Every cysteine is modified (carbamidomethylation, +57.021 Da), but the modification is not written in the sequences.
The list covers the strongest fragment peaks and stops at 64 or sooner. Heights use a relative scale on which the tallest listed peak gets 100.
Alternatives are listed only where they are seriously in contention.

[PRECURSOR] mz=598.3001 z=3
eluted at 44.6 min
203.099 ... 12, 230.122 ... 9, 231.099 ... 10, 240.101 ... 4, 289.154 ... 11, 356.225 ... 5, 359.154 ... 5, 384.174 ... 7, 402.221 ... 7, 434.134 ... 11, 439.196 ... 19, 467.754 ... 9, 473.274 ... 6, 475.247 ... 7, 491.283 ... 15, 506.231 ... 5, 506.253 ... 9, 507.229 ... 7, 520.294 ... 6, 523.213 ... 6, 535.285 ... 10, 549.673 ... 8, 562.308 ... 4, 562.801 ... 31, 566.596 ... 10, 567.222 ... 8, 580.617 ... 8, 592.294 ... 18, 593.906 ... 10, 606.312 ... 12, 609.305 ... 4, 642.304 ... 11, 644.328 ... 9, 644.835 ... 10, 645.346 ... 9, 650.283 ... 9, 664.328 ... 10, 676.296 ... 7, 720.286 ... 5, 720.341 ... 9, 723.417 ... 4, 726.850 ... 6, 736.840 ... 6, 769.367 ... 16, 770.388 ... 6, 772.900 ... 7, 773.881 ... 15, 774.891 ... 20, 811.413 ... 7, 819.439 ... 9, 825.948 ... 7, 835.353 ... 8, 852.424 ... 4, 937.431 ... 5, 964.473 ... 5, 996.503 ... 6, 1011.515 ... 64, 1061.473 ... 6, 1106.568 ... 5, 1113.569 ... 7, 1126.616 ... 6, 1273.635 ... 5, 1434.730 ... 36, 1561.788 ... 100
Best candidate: TEQFYLGGKYN(deam)TVSGK - 99%
Modified residues: deamidation on N11; Mass error: +5.9 ppm; Backbone bonds with an ion: 8 of 15; Protein: Porin (SAMN05444388_101124, A0A1M5FVJ1); Position in protein: 397-412; Taxon: Flavobacterium johnsoniae
Explained peaks:
491.28 y5
606.31 y6
769.37 y7
1011.52 y10
506.25 y10^2
562.80 y11^2
644.33 y12^2
1434.73 y13
231.10 b2
359.15 b3
506.23 b4
473.27 y5-H2O
1106.57 y11-H2O
772.90 y14-H2O^2
203.10 a2
592.29 p-H2O^3
439.20 QFY internal
644.84 y12^2 iso1

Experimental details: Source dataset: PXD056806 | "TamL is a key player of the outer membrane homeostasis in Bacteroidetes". The sample under study is from Flavobacterium johnsoniae. Sample details: medium: CYE medium. The digestion used trypsin. Instrument | timsTOF Pro.